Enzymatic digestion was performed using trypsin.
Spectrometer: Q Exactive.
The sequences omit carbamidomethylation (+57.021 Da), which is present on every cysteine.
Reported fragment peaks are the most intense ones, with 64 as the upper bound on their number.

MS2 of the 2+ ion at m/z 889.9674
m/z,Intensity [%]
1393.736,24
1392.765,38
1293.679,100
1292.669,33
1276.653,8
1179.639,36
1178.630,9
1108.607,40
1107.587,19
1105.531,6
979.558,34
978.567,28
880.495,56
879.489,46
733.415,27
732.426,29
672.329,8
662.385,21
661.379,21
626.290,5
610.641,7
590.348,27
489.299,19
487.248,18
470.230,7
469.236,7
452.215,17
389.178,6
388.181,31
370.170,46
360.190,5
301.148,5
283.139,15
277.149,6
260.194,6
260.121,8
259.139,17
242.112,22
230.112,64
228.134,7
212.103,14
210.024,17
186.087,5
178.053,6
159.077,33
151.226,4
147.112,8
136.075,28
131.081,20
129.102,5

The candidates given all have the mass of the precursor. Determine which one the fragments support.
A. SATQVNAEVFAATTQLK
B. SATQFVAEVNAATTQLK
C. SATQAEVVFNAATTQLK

A fits best.

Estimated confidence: 99%
Explained peaks: 230.11 is internal TQ | 370.17 is b4-H2O+ | 879.49 is y8+ | 159.08 is b2+ | 1292.67 is y12+ | 388.18 is b4+ | 732.43 is y7+ | 978.57 is y9+ | 590.35 is y5+ | 242.11 is b3-H2O+ | 661.38 is y6+ | 131.08 is a2+ | 489.30 is y4+ | 1107.59 is y10+ | 487.25 is b5+ | 283.14 is internal ATQ-H2O | 212.10 is internal TQ-H2O | 1178.63 is y11+ | 147.11 is y1+ | 260.12 is b3+ | 672.33 is b7+ | 228.13 is internal QV | 470.23 is b5-NH3+ | 469.24 is b5-H2O+ | 260.19 is y2+ | 129.10 is y1-H2O+ | 301.15 is internal ATQ | 186.09 is internal NA